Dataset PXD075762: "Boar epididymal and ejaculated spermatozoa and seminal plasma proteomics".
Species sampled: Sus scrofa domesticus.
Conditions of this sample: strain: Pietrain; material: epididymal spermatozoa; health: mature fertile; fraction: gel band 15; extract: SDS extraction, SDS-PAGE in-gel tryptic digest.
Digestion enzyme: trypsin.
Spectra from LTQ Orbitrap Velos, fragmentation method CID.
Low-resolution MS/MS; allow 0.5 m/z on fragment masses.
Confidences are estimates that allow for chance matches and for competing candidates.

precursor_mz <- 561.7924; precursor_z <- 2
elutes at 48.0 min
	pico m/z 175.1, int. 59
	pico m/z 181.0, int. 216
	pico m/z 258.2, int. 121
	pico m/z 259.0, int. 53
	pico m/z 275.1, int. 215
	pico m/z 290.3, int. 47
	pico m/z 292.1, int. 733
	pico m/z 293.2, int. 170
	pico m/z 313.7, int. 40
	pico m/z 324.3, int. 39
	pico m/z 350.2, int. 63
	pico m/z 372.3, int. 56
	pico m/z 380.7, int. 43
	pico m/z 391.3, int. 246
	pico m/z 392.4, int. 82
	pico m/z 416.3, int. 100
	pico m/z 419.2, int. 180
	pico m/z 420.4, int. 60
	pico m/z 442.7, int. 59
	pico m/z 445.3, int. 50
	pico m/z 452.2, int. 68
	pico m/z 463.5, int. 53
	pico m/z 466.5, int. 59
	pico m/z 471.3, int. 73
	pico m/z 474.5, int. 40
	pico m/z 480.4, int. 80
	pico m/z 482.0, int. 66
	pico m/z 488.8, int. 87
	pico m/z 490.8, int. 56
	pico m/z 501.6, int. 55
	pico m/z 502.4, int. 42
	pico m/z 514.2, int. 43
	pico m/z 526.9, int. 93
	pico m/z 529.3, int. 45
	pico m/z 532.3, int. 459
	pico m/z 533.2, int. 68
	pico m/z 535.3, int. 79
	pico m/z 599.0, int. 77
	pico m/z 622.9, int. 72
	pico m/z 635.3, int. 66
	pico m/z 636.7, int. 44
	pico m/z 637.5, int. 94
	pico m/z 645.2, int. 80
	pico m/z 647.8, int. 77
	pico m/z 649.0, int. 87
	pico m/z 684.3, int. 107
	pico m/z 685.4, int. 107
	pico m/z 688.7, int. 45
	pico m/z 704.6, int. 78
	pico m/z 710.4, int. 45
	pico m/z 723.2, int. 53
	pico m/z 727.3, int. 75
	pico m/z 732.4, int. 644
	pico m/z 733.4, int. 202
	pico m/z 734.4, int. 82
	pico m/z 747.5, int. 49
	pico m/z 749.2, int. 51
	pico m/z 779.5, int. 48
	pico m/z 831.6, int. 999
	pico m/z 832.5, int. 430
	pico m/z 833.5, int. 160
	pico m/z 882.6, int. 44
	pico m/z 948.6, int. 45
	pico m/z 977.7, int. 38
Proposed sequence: YQVSLLEDR (prob. 99%)
Precursor mass error: -1.3 ppm | Bond coverage: 7 of 8 | Precursor neutral mass: 1121.570 Da
Peak labels:
y1	175.1
y2	290.3
y3	419.2
y4	532.3
y6	732.4
y7	831.6
y7++	416.3
y8++	480.4
b2	292.1
b3	391.3
b7	833.5
b8	948.6
b2-NH3	275.1
b3 M+1	392.4
y3 M+1	420.4
y4 M+1	533.2
y6 M+1	733.4
y7 M+1	832.5